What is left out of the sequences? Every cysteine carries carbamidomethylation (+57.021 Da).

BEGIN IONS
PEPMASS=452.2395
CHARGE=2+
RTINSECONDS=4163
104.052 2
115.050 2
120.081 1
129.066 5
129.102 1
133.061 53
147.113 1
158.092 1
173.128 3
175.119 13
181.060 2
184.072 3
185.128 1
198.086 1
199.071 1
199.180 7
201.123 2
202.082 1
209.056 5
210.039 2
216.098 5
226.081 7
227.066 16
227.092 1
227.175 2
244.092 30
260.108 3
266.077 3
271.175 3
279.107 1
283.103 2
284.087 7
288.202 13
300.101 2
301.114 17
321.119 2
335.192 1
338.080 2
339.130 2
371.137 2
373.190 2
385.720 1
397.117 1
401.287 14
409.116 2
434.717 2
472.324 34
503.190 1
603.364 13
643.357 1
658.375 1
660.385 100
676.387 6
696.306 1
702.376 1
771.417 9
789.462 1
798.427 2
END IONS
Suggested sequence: DQGMAILR, very strong
Mods: none
Formula: C37H66N12O12S
Theoretical neutral mass: 902.4644 Da
Explained intensity: 72%
Precursor neutral mass: 902.464 Da
Order not shown by the fragments: D1-Q2
Assignments:
y6	660.385
y4	472.324
b2	244.092
b3	301.114
b2-NH3	227.066
y3	401.287
y1	175.119
y2	288.202
y5	603.364
y7-NH3	771.417
b3-NH3	284.087
IL-CO internal	199.180
b2-H2O	226.081
a2	216.098
y2-NH3	271.175
GMA internal	260.108
IL internal	227.175
Imm-M	104.052
b3-H2O	283.103
GMAI internal	373.190
y6-NH3	643.357
y1-NH3	158.092
AI internal	185.128
b5	503.190

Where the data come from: The protease here was trypsin. Precursors were fragmented using HCD; instrument: Orbitrap Exploris 480.